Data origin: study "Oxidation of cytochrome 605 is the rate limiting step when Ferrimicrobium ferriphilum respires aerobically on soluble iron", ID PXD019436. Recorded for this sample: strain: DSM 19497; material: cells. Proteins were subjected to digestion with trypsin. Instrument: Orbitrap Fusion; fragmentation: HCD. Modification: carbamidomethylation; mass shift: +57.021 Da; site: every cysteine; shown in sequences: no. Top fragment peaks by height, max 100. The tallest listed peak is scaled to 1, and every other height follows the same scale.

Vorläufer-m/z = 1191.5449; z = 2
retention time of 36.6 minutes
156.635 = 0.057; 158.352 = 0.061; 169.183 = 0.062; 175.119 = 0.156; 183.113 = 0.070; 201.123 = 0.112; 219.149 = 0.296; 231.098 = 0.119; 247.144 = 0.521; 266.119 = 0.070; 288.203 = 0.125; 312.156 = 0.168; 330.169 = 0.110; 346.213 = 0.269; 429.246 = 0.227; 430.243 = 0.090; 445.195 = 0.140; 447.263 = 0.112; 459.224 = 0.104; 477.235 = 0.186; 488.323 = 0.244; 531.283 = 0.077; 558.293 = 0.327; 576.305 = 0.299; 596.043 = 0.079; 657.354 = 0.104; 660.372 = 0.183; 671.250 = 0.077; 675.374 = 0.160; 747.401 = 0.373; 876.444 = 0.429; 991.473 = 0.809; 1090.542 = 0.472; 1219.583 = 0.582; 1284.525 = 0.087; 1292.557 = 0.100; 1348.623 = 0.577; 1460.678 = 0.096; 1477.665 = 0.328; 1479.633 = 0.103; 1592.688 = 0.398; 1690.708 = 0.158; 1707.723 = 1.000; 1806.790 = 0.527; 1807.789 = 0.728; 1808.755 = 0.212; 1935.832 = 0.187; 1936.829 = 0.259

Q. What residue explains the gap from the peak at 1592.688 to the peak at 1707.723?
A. The peaks are 115.035 apart, matching aspartate (D) with residue mass 115.027.

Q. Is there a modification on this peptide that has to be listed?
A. No, nothing to report.

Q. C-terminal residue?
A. Residue: arginine (R).

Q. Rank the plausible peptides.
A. FVVTEVDDEEEVDESGDTVIR
ID confidence: confident, 99%

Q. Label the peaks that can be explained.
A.
175.119 y1
183.113 internal VT-H2O
201.123 internal VT
219.149 a2
231.098 internal TE
247.144 b2
288.203 y2
312.156 internal VTE-H2O
330.169 internal VTE
346.213 b3
429.246 b4-H2O
445.195 internal TEVD
447.263 b4
488.323 y4
558.293 b5-H2O
576.305 b5
660.372 y6
675.374 b6
747.401 y7
876.444 y8
991.473 y9
1090.542 y10
1219.583 y11
1292.557 b11
1348.623 y12
1477.665 y13
1592.688 y14
1690.708 y15-NH3
1707.723 y15
1806.790 y16
1807.789 y16 isotope
1935.832 y17
1936.829 y17 isotope

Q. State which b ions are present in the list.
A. b2, b3, b4, b5, b6 and b11.